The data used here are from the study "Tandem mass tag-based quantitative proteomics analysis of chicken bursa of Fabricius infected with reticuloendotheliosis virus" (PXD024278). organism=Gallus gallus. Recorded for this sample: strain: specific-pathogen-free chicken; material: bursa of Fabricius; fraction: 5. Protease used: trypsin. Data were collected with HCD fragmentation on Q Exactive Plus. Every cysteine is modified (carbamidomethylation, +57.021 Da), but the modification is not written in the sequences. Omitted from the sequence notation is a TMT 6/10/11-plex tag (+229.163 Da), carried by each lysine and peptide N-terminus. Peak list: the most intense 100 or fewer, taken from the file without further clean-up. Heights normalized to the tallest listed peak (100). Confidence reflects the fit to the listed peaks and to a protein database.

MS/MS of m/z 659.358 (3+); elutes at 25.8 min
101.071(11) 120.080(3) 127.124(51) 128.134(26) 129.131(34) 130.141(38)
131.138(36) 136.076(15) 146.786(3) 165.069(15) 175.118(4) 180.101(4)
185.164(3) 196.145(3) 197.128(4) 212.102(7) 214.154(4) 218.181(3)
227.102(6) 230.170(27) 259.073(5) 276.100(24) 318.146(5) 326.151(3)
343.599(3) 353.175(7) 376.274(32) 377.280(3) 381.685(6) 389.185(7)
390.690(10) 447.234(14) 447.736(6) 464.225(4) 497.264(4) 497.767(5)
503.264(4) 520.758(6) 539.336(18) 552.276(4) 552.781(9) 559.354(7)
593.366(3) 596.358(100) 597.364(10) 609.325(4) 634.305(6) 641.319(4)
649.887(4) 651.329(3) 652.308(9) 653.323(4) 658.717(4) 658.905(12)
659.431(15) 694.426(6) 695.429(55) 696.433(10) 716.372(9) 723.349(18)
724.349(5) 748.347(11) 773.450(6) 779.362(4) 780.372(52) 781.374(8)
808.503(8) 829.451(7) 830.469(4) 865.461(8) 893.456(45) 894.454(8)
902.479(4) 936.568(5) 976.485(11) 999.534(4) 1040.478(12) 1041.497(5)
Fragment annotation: y1 at 376.274, y2 at 539.336, y3 at 596.358, y4 at 695.429, y5 at 808.503, y6 at 936.568, b4 at 652.308, b5 at 723.349, b6 at 780.372, b7 at 893.456, b4-H2O at 634.305, b6-CH4SO at 716.372, a7 at 865.461, int. M[Oxidation]Q at 276.100, int. GLM[Oxidation] at 318.146, int. LM[Oxidation]Q at 389.185, imm(Q) at 101.071, imm(Y) at 136.076, cleaved tag at 230.170, tag reporter at 127.124, tag reporter at 128.134, tag reporter at 129.131, tag reporter at 130.141, tag reporter at 131.138, y1 iso1 at 377.280, y3 iso1 at 597.364, y4 iso1 at 696.433, b5 iso1 at 724.349, b6 iso1 at 781.374, b7 iso1 at 894.454
Proposed sequence: SM[Oxidation]STAGLM[Oxidation]QLVGYK
Probability: 99%
Monoisotopic mass: 1975.0524 Da
Source protein: Citrate synthase (CS, A0A8V1A0Y3)
Taxon: Gallus gallus
Neutral mass: 1975.052 Da
Residues the ladder does not order: S1-T4